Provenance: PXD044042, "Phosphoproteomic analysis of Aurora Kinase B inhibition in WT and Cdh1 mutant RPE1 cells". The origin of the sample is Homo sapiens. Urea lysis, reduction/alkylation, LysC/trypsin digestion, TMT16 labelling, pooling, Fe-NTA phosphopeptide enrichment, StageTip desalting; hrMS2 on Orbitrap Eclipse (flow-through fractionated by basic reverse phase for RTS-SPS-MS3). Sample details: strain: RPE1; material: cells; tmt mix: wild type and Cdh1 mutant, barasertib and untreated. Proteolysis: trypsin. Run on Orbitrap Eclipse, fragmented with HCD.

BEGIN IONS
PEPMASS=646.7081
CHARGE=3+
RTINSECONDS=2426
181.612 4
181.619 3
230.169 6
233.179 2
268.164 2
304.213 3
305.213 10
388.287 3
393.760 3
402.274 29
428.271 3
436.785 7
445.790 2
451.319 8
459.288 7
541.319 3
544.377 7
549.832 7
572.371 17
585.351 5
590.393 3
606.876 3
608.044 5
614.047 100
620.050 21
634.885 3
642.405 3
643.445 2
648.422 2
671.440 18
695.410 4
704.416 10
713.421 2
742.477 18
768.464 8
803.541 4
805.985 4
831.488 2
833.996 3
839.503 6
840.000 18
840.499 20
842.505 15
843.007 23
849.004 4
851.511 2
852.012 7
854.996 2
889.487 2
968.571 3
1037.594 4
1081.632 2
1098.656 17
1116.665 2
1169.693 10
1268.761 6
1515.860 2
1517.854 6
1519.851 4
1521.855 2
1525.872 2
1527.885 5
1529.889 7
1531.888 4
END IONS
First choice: [TMTpro]-PGLVAPES[Phospho]PVRK[TMTpro]
Posterior probability: 0.99
Mods: a TMTpro tag on the N-terminus, phosphorylation on S8 and a TMTpro tag on K12 | Precursor mass error: +1.5 ppm | Share of listed intensity explained: 51% | From protein: Microtubule-associated serine/threonine-protein kinase 4 (MAST4, O15021) | Protein's organism: Homo sapiens
Peaks accounted for: {"268.164": "int VAP", "304.213": "y_2++", "305.213": "tag ion", "393.760": "y_4-NH3++", "436.785": "y_5-H3PO4++", "451.319": "y_1", "459.288": "b_2", "544.377": "a_3", "549.832": "y_7-H3PO4++", "572.371": "b_3", "585.351": "y_8-H3PO4++", "590.393": "y_2-NH3", "614.047": "precursor-H3PO4+++", "634.885": "y_9-H3PO4++", "643.445": "a_4", "671.440": "b_4", "695.410": "b_11-H3PO4++", "742.477": "b_5", "803.541": "y_4", "968.571": "b_7", "1037.594": "b_8-H3PO4", "1098.656": "y_7-H3PO4", "1169.693": "y_8-H3PO4", "1268.761": "y_9-H3PO4"}